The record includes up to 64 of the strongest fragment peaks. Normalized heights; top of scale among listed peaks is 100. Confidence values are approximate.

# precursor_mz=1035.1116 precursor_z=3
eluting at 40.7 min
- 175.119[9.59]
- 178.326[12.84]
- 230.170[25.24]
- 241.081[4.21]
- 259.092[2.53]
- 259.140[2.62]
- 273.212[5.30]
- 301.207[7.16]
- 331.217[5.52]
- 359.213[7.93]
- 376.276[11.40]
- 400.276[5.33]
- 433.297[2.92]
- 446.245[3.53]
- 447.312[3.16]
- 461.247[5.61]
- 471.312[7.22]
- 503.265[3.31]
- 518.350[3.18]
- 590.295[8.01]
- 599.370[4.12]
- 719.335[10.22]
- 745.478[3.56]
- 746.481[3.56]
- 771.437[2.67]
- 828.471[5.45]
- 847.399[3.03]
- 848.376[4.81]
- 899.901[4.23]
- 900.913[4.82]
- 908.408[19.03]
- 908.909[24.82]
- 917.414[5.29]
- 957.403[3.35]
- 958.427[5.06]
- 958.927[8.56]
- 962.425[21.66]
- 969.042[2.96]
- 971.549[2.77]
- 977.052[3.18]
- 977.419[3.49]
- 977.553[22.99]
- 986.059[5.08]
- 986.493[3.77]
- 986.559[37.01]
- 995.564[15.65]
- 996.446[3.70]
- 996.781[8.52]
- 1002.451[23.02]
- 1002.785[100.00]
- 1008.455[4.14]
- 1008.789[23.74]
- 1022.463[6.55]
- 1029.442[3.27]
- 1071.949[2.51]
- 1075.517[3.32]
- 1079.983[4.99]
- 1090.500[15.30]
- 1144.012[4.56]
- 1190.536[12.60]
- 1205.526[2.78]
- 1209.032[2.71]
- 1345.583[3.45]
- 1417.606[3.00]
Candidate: [TMT6plex]-ESGSEQDLDGAGERAS[Phospho]DLEEEENATR
Conf.: almost certain
Alternative assignments: none in contention
Cleavages seen: 15 of 25
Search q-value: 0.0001
Taxon: Mus musculus
Neutral mass: 3102.313 Da
Order not fixed by the main ion series: G10-S16, N23-T25
Fragment matches: 175.119: y1, 230.170: cleaved tag, 259.140: y2-NH3, 331.217: a1, 359.213: b1, 446.245: b2, 461.247: y4, 503.265: b3, 590.295: b4, 719.335: b5, 847.399: b6, 848.376: y7, 900.913: b16-H3PO4²⁺, 908.408: y17-H3PO4²⁺, 908.909: y17-H3PO4²⁺ iso1, 957.403: y17²⁺, 958.427: b17-H3PO4²⁺, 958.927: b17-H3PO4²⁺ iso1, 962.425: b7, 977.419: y8, 1002.451: precursor-H3PO4³⁺, 1022.463: y19-H3PO4²⁺, 1029.442: precursor-NH3³⁺, 1075.517: b8, 1079.983: y20-H3PO4²⁺, 1090.500: y9, 1144.012: b20-H3PO4²⁺, 1190.536: b9, 1205.526: y10, 1345.583: y12-H3PO4

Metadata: The sample derives from Mus musculus. Sample details: strain: C57BL/6J; material: quadriceps muscle; extract: TiO2 phosphopeptide enrichment (acetyl-lysine flow-through); sex: male; mixed groups: young, aged, aged + Corylin, pooled reference. The enzyme used for digestion was trypsin. The instrument in this experiment was Orbitrap Fusion Lumos.